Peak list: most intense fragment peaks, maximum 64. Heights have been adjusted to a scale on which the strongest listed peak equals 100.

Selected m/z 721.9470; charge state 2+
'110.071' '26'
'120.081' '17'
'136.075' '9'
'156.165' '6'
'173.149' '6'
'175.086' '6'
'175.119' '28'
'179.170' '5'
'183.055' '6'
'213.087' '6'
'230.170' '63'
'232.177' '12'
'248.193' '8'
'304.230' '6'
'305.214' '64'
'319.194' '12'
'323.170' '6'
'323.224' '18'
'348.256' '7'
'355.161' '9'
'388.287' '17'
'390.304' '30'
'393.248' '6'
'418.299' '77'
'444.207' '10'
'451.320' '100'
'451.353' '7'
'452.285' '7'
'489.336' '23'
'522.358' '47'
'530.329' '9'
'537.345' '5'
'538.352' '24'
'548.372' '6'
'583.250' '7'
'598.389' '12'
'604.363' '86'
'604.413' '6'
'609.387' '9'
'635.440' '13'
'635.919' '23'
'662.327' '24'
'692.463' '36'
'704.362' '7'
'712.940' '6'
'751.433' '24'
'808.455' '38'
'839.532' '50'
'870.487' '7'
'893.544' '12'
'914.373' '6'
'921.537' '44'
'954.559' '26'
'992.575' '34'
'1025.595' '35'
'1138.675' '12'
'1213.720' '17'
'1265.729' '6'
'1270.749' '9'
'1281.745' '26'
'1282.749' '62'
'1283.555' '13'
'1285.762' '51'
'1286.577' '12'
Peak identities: 451.320 [y1 +K(tmtpro)] | 522.358 [y2 +A] | 635.440 [y3 +L] | 692.463 [y4 +G] | 839.532 [y5 +F] | 954.559 [y6 +D] | 1025.595 [y7 +A] | 418.299 [b1 +(tmtpro)-L] | 489.336 [b2 +A] | 604.363 [b3 +D] | 751.433 [b4 +F] | 808.455 [b5 +G] | 921.537 [b6 +L] | 992.575 [b7 +A] | 390.304 [a1] | 893.544 [a6] | 712.940 [parent-H2O++] | 120.081 [F immonium] | 305.214 [whole tag]
Best match: (tmtpro)-LADFGLAK(tmtpro), 0.85 or (tmtpro)-IADFGLAK(tmtpro), 0.15
Mass alone cannot separate the I and L versions.
Modified residues: a TMTpro tag on the N-terminus and a TMTpro tag on K8
Molecular formula: C55[13C]14H113N11[15N]4O17
Monoisotopic mass: 1441.8790 Da
Precursor error: +0.3 ppm
Matched intensity: 54%
Bonds covered: 7 of 7
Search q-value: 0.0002
Order not shown by the fragments: none

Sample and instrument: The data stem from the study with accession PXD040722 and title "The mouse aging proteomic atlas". Sample: Mus musculus. Sample details: strain: C57BL/6J; genotype: wild type; mixed in run: ages 6, 15, 24 and 30 months. The proteins were cleaved with trypsin. Acquisition was done on Orbitrap Fusion Lumos.